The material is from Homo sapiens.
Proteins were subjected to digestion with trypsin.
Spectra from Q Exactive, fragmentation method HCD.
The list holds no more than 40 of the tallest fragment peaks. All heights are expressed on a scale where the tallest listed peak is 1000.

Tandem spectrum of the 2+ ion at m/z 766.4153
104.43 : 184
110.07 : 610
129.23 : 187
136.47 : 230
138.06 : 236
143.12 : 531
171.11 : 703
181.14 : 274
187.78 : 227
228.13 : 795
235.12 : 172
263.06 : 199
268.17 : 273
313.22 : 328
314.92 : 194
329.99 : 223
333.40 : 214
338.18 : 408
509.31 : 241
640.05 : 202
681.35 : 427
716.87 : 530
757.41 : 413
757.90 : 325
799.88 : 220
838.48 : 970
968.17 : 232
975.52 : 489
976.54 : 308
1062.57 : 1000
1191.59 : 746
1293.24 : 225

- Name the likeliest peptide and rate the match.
  1) VAGIESHSELQISR(+6.02) (very high, 99%)

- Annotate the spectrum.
  181.14 [y1]; 268.17 [y2]; 509.31 [y4]; 838.48 [y7]; 975.52 [y8]; 1062.57 [y9]; 1191.59 [y10]; 681.35 [y12^2+]; 716.87 [y13^2+]; 171.11 [b2]; 228.13 [b3]; 143.12 [a2]; 757.41 [parent-18^2+]; 757.90 [parent-17^2+]; 110.07 [imm. H]

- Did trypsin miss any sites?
  There are none.

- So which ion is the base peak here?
  m/z 1062.57: y9, the last 9 residues (SHSELQISR), charge 1+.